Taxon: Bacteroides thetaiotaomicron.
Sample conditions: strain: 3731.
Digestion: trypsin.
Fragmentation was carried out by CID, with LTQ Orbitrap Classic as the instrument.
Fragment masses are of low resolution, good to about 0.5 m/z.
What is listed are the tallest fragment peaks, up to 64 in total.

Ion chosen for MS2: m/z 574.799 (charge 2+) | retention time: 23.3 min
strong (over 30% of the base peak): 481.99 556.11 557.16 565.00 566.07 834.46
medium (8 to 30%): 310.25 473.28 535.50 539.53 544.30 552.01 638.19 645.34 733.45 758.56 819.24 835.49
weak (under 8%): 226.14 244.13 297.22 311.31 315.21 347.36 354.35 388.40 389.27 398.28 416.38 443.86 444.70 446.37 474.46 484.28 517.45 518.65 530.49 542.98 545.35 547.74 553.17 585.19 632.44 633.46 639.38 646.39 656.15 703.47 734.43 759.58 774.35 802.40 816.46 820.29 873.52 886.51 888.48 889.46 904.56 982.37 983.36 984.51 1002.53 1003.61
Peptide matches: {"ADKTTWVAEK": "very high, 99%"}
Molecular formula: C51H81N13O17 | Calculated mass: 1147.5873 Da | Share of listed intensity explained: 45% | Observed mass: 1147.583 Da | Order not shown by the fragments: none
Ions assigned:
ion	m/z
precursor-H2O^2+	566.07
y8^2+	481.99
y7	834.46
y6	733.45
y7 13C	835.49
y9^2+	539.53
y3	347.36
y7-H2O	816.46
b9	1002.53
b7	802.40
b3-H2O	297.22
y5	632.44
y4	446.37
b4	416.38
b3	315.21
y6 13C	734.43
b6	703.47
b4-H2O	398.28
b8	873.52
b9 13C	1003.61
y5 13C	633.46